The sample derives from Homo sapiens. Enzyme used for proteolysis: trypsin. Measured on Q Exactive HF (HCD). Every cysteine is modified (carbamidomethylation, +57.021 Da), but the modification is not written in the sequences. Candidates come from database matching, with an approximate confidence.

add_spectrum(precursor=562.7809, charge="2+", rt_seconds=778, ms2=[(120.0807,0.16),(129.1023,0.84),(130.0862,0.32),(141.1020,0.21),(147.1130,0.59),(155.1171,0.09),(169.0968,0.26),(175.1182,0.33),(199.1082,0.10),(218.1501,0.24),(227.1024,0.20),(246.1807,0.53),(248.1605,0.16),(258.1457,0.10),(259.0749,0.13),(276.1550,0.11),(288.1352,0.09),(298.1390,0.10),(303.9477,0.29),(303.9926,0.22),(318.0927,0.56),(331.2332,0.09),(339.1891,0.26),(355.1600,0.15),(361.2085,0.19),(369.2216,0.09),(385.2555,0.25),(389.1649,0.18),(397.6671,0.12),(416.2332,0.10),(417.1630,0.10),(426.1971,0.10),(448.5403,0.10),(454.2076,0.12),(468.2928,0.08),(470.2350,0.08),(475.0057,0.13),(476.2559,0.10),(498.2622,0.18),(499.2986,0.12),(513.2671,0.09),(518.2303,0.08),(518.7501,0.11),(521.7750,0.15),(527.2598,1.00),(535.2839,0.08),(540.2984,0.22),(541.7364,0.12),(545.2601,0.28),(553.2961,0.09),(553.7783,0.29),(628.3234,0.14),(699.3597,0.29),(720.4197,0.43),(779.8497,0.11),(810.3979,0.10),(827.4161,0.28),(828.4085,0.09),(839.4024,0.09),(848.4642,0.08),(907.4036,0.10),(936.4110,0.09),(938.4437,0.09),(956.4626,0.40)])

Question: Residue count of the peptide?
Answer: Its length is 10 residues.

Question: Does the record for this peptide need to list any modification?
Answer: No.

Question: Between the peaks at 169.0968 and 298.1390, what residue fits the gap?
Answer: Gap 129.0422: glutamate (E), residue mass 129.0426.

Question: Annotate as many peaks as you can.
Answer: [(147.1130, "y1 +K"), (218.1501, "y2 +A"), (331.2332, "y3 +L"), (468.2928, "y4 +H"), (628.3234, "y5 +C"), (699.3597, "y6 +A"), (827.4161, "y7 +Q"), (956.4626, "y8 +E"), (527.2598, "y9++ +P"), (169.0968, "b2 +AP"), (298.1390, "b3 +E"), (426.1971, "b4 +Q"), (397.6671, "b7++ +ACH"), (907.4036, "b8 +L"), (454.2076, "b8++"), (129.1023, "y1-H2O"), (130.0862, "y1-NH3"), (810.3979, "y7-NH3"), (938.4437, "y8-H2O"), (518.7501, "y9-NH3++"), (141.1020, "a2"), (553.7783, "parent-H2O++"), (355.1600, "internal PEQ")]

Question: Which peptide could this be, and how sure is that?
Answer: APEQACHLAK - very high

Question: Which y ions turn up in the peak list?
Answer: y1, y2, y3, y4, y5, y6, y7, y8 and y9.

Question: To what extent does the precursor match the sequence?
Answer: Calculation gives m/z 562.7795, hence an error of +2.5 ppm.